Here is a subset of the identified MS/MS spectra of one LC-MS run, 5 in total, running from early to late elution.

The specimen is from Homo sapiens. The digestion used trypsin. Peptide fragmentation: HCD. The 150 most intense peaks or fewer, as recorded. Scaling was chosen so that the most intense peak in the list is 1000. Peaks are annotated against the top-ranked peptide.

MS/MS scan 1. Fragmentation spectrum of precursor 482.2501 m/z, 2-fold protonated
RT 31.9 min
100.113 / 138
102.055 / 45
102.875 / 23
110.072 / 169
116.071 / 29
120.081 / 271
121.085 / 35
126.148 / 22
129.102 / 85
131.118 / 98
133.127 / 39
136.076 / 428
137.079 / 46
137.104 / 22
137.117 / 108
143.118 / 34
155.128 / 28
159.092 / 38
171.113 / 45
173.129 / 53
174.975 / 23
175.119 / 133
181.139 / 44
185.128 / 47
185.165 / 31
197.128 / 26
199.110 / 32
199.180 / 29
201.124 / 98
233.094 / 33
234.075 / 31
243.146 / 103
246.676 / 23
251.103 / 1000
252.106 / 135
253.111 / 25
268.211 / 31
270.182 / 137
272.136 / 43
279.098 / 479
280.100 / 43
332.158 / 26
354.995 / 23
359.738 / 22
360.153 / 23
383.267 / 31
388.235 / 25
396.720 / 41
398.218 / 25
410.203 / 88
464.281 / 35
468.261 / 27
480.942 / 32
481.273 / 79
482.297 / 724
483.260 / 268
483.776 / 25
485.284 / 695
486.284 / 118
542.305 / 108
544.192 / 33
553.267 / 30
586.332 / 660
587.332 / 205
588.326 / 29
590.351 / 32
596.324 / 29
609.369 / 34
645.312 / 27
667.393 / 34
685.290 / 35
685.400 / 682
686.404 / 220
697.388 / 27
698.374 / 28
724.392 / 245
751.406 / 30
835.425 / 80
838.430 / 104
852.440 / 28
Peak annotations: 175.119 is y1 +R, 388.235 is y3 +VN, 485.284 is y4 +P, 243.146 is y4 2+, 586.332 is y5 +T, 685.400 is y6 +V, 279.098 is b2 +N[+0.9840]Y, 272.136 is y2-NH3, 468.261 is y4-NH3, 667.393 is y6-H2O, 360.153 is b3-H2O, 251.103 is a2, 171.113 is internal TP-CO, 173.129 is internal VT-CO, 197.128 is internal PV, 199.110 is internal TP, 201.124 is internal VT, 136.076 is imm. Y, 137.079 is imm. Y 13C, 252.106 is a2 13C, 253.111 is a2 13C2, 280.100 is b2 13C, 486.284 is y4 13C, 587.332 is y5 13C, 686.404 is y6 13C
Leading candidate: N[+0.9840]YVTPVNR (prob. 99%)

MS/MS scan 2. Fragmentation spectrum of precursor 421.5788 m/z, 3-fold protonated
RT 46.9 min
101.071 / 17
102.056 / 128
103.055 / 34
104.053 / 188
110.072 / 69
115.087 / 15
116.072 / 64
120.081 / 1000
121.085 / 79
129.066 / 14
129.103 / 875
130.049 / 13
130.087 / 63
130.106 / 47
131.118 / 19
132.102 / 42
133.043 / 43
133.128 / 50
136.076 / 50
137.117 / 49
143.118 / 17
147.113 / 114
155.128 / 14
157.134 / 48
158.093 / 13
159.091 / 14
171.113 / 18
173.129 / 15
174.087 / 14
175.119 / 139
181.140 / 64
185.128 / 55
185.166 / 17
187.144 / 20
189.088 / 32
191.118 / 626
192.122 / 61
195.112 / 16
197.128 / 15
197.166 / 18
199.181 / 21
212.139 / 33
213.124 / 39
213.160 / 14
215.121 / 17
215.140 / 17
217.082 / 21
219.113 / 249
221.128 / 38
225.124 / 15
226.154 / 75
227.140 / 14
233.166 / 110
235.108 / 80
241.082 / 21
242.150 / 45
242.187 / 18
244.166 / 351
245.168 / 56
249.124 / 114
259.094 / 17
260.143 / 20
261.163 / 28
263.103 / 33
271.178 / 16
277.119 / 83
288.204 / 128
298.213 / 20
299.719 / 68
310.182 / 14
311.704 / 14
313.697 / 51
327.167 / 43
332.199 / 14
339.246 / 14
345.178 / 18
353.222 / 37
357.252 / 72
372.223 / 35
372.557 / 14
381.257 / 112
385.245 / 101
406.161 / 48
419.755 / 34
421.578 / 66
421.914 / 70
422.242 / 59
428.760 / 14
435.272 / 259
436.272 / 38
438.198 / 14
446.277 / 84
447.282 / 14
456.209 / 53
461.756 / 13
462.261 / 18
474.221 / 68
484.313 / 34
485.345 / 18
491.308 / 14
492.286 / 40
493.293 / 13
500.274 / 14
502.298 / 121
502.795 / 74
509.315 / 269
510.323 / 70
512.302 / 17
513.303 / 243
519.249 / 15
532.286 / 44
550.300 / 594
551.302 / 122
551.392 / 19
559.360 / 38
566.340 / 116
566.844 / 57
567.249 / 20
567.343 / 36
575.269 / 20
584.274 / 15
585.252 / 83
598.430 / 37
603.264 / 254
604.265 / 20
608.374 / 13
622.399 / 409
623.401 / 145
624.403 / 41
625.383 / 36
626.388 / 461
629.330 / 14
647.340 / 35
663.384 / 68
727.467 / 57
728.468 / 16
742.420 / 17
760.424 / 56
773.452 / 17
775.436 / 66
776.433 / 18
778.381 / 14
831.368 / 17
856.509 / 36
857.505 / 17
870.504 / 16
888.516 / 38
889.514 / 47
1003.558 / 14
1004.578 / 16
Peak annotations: 147.113 is y1 +K, 244.166 is y2 +P, 357.252 is y3 +I, 485.345 is y4 +K, 598.430 is y5 +L, 299.719 is y5 2+, 727.467 is y6 +E, 856.509 is y7 +E, 428.760 is y7 2+, 502.298 is y8 2+ +F, 566.340 is y9 2+ +K, 260.143 is b2 +MK, 778.381 is b6, 129.103 is y1-H2O, 130.087 is y1-NH3, 226.154 is y2-H2O, 227.140 is y2-NH3, 419.755 is y7-H2O 2+, 550.300 is b9-NH3 2+, 421.578 is precursor 3+, 406.161 is internal FEE, 484.313 is internal ELKI, 500.274 is internal EELK, 519.249 is internal FEEL, 102.056 is imm. E, 104.053 is imm. M, 120.081 is imm. F, 121.085 is imm. F 13C, 130.106 is y1-H2O 13C, 245.168 is y2 13C, 421.914 is precursor 3+ 13C, 502.795 is y8 2+ 13C, 566.844 is y9 2+ 13C, 567.343 is y9 2+ 13C2, 728.468 is y6 13C
Leading candidate: MKFEELKIPK (prob. 99%)

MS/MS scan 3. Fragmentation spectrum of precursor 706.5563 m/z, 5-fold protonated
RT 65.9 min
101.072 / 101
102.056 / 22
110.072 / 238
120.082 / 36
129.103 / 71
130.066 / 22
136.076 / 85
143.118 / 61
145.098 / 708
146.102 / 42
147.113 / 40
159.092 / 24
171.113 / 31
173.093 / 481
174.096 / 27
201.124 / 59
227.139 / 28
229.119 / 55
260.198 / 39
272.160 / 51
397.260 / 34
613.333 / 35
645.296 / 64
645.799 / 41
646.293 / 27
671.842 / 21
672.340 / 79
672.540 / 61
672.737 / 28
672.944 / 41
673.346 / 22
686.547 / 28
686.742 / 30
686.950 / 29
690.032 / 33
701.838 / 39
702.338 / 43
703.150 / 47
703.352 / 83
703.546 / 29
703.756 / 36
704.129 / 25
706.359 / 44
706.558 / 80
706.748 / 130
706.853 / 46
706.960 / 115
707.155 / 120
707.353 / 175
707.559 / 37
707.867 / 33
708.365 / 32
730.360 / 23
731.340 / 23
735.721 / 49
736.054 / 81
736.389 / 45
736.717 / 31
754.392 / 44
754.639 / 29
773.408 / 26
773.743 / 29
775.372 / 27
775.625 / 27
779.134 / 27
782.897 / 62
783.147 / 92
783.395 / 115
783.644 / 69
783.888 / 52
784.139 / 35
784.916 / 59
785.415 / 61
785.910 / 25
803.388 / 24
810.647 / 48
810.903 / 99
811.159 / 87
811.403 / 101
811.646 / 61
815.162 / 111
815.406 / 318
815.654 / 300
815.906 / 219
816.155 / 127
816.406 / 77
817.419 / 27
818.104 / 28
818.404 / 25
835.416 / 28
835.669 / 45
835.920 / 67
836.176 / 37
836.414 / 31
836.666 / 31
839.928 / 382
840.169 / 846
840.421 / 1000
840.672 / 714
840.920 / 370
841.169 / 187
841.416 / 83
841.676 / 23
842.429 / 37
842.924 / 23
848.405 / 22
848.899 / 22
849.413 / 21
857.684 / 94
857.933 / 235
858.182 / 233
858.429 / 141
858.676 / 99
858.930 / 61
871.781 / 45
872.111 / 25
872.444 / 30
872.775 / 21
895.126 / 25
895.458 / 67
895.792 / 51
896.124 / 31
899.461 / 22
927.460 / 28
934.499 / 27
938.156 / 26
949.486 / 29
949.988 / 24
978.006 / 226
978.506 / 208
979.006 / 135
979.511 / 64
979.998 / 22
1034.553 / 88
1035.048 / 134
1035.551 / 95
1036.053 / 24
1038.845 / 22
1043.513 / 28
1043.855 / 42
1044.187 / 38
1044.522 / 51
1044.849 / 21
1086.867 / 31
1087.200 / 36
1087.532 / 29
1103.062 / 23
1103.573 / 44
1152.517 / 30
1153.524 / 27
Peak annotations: 147.113 is y1 +K, 260.198 is y2 +I, 397.260 is y3 +H, 613.333 is y5 +SE, 927.460 is y7 +WQ, 784.916 is y12 2+, 949.486 is y15 2+ +TLD, 978.006 is y16 2+ +G, 1034.553 is y17 2+ +I, 690.032 is y17 3+, 1103.062 is y18 2+ +H, 735.721 is y18 3+, 773.408 is y19 3+ +L, 895.126 is y22 3+ +AYM, 1043.513 is y26 3+, 173.093 is b2 +TA, 272.160 is b3 +V, 731.340 is b13 2+, 129.103 is y1-H2O, 145.098 is a2, 703.150 is precursor-NH3 5+, 706.558 is precursor 5+, 101.072 is imm. Q, 102.056 is imm. E, 110.072 is imm. H, 136.076 is imm. Y, 159.092 is imm. W, 146.102 is a2 13C, 174.096 is b2 13C, 703.352 is precursor-NH3 5+ 13C, 736.054 is y18 3+ 13C, 736.389 is y18 3+ 13C2, 736.717 is y18 3+ 13C3, 773.743 is y19 3+ 13C, 785.415 is y12 2+ 13C, 785.910 is y12 2+ 13C2, 895.458 is y22 3+ 13C, 895.792 is y22 3+ 13C2, 896.124 is y22 3+ 13C3, 949.988 is y15 2+ 13C, 978.506 is y16 2+ 13C, 979.006 is y16 2+ 13C2, 979.511 is y16 2+ 13C3, 1035.048 is y17 2+ 13C, 1035.551 is y17 2+ 13C2, 1036.053 is y17 2+ 13C3, 1043.855 is y26 3+ 13C, 1044.187 is y26 3+ 13C2, 1044.522 is y26 3+ 13C3, 1103.573 is y18 2+ 13C
Leading candidate: TAVEDSDKAYMLHIGTLDKVREEWQSEHIK (prob. 99%)

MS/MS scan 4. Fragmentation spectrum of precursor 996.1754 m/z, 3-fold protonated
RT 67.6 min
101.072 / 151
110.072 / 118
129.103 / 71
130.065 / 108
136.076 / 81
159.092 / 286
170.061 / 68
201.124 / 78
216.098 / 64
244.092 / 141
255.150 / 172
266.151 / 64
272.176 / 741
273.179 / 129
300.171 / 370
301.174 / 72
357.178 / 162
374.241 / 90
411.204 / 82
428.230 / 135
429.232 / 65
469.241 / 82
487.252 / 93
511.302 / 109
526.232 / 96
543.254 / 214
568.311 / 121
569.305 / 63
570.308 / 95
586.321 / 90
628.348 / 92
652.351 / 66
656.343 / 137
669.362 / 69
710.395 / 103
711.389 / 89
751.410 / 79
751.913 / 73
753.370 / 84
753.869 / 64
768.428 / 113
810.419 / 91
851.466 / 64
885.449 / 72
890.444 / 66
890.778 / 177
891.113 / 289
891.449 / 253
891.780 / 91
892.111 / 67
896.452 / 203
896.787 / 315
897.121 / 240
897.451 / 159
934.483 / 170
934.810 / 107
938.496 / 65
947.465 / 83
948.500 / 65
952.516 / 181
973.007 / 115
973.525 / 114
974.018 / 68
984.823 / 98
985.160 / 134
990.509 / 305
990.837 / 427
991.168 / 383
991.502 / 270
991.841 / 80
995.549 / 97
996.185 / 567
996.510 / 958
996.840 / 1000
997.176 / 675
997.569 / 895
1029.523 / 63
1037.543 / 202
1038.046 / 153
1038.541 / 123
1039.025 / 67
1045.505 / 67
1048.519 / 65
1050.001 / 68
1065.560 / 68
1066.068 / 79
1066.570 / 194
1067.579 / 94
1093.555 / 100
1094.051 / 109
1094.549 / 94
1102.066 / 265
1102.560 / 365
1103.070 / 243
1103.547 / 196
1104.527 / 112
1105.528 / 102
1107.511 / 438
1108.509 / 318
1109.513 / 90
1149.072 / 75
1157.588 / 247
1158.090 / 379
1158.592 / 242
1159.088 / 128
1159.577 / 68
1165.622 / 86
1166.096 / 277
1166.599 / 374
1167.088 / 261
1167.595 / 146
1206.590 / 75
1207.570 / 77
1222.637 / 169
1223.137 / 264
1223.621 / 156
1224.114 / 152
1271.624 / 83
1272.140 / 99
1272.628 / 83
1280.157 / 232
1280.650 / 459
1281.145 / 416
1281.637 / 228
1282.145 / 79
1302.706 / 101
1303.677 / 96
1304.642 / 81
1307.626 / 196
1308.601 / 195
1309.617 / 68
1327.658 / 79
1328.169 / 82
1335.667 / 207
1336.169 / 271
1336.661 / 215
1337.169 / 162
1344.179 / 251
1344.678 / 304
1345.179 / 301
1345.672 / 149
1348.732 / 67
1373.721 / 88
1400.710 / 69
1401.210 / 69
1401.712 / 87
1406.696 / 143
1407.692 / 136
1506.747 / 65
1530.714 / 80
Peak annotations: 374.241 is y3 +NLK, 511.302 is y4 +H, 710.395 is y6 +AQ, 938.496 is y8 +EV, 1066.570 is y9 +Q, 1165.622 is y10 +V, 1302.706 is y11 +H, 1373.721 is y12 +A, 751.410 is y13 2+ +K, 851.466 is y15 2+ +SL, 973.007 is y17 2+ +NE, 1037.543 is y18 2+ +E, 1102.066 is y19 2+ +E, 1166.096 is y20 2+ +Q, 1222.637 is y21 2+ +L, 1280.157 is y22 2+ +D, 1344.179 is y23 2+ +Q, 896.452 is y23 3+, 1400.710 is y24 2+ +L, 300.171 is b2 +WL, 428.230 is b3 +Q, 543.254 is b4 +D, 656.343 is b5 +L, 129.103 is y1-H2O, 1093.555 is y19-NH3 2+, 1157.588 is y20-NH3 2+, 1271.624 is y22-NH3 2+, 1335.667 is y23-NH3 2+, 411.204 is b3-NH3, 526.232 is b4-NH3, 272.176 is a2, 628.348 is a5, 990.509 is precursor-NH3 3+, 201.124 is internal SL, 216.098 is internal QD-CO, 244.092 is internal QD, 357.178 is internal LQD, 101.072 is imm. Q, 110.072 is imm. H, 159.092 is imm. W, 273.179 is a2 13C, 301.174 is b2 13C, 429.232 is b3 13C, 751.913 is y13 2+ 13C, 896.787 is y23 3+ 13C, 897.121 is y23 3+ 13C2, 897.451 is y23 3+ 13C3, 990.837 is precursor-NH3 3+ 13C, 991.168 is precursor-NH3 3+ 13C2, 991.502 is precursor-NH3 3+ 13C3, 1038.046 is y18 2+ 13C, 1038.541 is y18 2+ 13C2, 1067.579 is y9 13C, 1094.051 is y19-NH3 2+ 13C, 1094.549 is y19-NH3 2+ 13C2, 1102.560 is y19 2+ 13C, 1103.070 is y19 2+ 13C2, 1158.090 is y20-NH3 2+ 13C, 1158.592 is y20-NH3 2+ 13C2, 1159.088 is y20-NH3 2+ 13C3, 1166.599 is y20 2+ 13C, 1223.137 is y21 2+ 13C, 1280.650 is y22 2+ 13C, 1281.145 is y22 2+ 13C2, 1281.637 is y22 2+ 13C3, 1336.169 is y23-NH3 2+ 13C, 1336.661 is y23-NH3 2+ 13C2, 1337.169 is y23-NH3 2+ 13C3, 1344.678 is y23 2+ 13C, 1345.179 is y23 2+ 13C2, 1345.672 is y23 2+ 13C3, 1401.210 is y24 2+ 13C, 1401.712 is y24 2+ 13C2
Leading candidate: WLQDLQEENESLKAHVQEVAQHNLK (prob. 99%)

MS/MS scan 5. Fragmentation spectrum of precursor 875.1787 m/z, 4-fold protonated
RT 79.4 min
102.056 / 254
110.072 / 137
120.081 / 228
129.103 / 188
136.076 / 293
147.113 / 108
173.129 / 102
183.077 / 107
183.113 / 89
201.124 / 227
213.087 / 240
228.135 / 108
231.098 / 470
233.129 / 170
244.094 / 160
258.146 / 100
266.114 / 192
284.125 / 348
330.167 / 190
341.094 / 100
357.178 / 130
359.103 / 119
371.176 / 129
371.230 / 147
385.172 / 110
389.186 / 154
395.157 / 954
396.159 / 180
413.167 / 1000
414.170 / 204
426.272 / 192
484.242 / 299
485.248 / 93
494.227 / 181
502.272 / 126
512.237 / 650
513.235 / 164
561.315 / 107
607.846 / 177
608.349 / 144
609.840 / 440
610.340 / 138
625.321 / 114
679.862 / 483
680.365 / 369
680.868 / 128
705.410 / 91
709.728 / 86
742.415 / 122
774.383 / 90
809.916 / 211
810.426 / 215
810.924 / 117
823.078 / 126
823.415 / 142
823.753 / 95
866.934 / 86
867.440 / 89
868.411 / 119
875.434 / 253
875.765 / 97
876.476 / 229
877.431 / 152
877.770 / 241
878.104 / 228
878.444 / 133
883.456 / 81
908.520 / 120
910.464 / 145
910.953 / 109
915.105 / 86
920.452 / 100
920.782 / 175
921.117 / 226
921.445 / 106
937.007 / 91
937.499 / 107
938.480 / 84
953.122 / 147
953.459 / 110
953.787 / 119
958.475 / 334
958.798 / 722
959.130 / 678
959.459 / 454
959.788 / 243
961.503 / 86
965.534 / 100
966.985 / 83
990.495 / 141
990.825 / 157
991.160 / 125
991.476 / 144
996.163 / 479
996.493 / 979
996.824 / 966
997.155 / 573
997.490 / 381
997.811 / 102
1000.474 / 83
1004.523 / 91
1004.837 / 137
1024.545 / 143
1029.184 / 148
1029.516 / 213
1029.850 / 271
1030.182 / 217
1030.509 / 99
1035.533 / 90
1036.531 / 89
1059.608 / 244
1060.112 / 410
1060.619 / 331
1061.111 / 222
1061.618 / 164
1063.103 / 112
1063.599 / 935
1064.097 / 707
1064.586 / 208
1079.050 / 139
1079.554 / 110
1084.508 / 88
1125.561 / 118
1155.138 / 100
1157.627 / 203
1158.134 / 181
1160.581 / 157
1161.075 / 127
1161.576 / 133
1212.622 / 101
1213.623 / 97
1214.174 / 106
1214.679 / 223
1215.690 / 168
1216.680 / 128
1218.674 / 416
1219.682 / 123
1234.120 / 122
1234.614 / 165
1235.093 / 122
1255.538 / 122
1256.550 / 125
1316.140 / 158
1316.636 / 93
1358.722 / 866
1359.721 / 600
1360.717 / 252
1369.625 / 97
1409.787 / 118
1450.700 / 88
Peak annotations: 147.113 is y1 +K, 1358.722 is y12, 679.862 is y12 2+, 809.916 is y14 2+ +PY, 866.934 is y15 2+ +N, 910.464 is y16 2+ +S, 966.985 is y17 2+ +L, 1035.533 is y18 2+ +H, 1079.050 is y19 2+ +S, 1160.581 is y20 2+ +Y, 1234.120 is y21 2+ +F, 823.078 is y21 3+, 877.431 is y22 3+ +Y, 920.452 is y23 3+ +E, 958.475 is y24 3+ +N, 996.163 is y25 3+ +L, 1029.184 is y26 3+ +V, 183.077 is b2 +[-17.0265]-QA, 284.125 is b3 +T, 413.167 is b4 +E, 512.237 is b5 +V, 625.321 is b6 +L, 868.411 is b8 +NE, 129.103 is y1-H2O, 1157.627 is y10-NH3, 266.114 is b3-H2O, 395.157 is b4-H2O, 494.227 is b5-H2O, 385.172 is a4, 484.242 is a5, 173.129 is internal LS-CO, 183.113 is internal LS-H2O, 201.124 is internal LS, 213.087 is internal TE-H2O, 228.135 is internal LN, 231.098 is internal TE, 244.094 is internal NE, 258.146 is internal KE, 330.167 is internal TEV, 357.178 is internal LNE, 102.056 is imm. E, 110.072 is imm. H, 120.081 is imm. F, 136.076 is imm. Y, 396.159 is b4-H2O 13C, 414.170 is b4 13C, 485.248 is a5 13C, 513.235 is b5 13C, 680.365 is y12 2+ 13C, 680.868 is y12 2+ 13C2, 823.415 is y21 3+ 13C, 823.753 is y21 3+ 13C2, 867.440 is y15 2+ 13C, 877.770 is y22 3+ 13C, 878.104 is y22 3+ 13C2, 878.444 is y22 3+ 13C3, 920.782 is y23 3+ 13C, 921.117 is y23 3+ 13C2, 921.445 is y23 3+ 13C3, 996.493 is y25 3+ 13C, 996.824 is y25 3+ 13C2, 997.155 is y25 3+ 13C3, 1029.516 is y26 3+ 13C, 1029.850 is y26 3+ 13C2, 1030.182 is y26 3+ 13C3, 1079.554 is y19 2+ 13C, 1161.075 is y20 2+ 13C, 1161.576 is y20 2+ 13C2, 1234.614 is y21 2+ 13C, 1359.721 is y12 13C, 1360.717 is y12 13C2
Leading candidate: [-17.0265]-QATEVLNEYFYSHLSNPYPSEEAKEELAKK (prob. 99%)